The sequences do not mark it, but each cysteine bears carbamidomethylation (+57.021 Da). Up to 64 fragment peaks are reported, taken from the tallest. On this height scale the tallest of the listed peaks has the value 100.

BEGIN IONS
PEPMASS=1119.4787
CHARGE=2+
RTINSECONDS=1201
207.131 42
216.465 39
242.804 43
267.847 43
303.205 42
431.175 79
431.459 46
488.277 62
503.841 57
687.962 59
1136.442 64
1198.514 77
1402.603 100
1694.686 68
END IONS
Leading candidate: ATEEIYEGFADM(ox)FDDLAER
Reliability: highly likely
Calculated mass: 2236.9470 Da
Matched intensity: 47%
Cleavages seen: 5 of 18
Protein: DNA protection during starvation protein (dps, Q9ZMJ1)
Species: Helicobacter pylori
Order not fixed by the main ion series: A1-E4, Y6-E7, G8-F9, A10-D15, L16-R19
Peak labels:
- 431.175: b4
- 488.277: y4
- 1198.514: y10
- 1402.603: y12
- 1694.686: y14

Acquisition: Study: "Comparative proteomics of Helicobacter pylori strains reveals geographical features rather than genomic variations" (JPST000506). Sample conditions: organism: Helicobacter pylori. Digested with trypsin.